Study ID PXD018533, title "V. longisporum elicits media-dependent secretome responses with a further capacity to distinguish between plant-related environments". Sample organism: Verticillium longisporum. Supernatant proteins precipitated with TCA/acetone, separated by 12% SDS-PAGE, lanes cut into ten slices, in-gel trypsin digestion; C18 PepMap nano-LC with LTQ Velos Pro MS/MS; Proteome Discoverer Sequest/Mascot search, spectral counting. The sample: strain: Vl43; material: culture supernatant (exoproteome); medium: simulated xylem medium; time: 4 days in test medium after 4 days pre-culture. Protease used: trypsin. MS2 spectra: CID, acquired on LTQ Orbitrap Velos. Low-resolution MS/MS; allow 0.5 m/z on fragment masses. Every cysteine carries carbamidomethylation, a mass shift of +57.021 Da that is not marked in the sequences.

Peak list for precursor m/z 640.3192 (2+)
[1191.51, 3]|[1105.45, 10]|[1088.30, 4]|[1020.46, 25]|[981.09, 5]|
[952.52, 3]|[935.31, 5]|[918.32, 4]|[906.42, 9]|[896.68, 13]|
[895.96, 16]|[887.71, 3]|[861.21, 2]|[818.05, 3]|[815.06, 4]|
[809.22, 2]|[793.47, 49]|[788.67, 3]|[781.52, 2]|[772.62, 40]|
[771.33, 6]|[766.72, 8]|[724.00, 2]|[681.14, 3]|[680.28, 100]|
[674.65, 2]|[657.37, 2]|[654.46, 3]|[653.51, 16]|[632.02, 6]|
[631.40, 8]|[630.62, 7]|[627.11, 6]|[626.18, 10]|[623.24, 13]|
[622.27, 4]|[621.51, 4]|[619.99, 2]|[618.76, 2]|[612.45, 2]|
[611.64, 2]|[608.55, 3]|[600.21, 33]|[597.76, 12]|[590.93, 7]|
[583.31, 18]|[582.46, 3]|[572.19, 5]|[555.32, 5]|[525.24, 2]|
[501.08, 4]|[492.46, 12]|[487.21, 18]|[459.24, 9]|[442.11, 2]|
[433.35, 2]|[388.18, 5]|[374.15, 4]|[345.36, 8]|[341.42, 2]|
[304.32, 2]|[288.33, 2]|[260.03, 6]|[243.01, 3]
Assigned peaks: y5 at 623.24, y6 at 680.28, y7 at 793.47, y8 at 906.42, y9 at 1020.46, b2 at 260.03, b3 at 374.15, b4 at 487.21, b5 at 600.21, b6 at 657.37, b8 at 935.31, b10 at 1105.45, b5-NH3 at 583.31, b7-NH3 at 771.33, b8-NH3 at 918.32, a4 at 459.24, prec-H2O^2 at 631.40, y6 iso1 at 681.14
Candidate: VCNLIGMM(ox)GLR (95%)
Theoretical neutral mass: 1278.6247 Da
Precursor error: -0.6 ppm
Explained intensity: 56%
Neutral mass: 1278.624 Da
Order taken from the database: V1-C2, M7-M8, G9-L10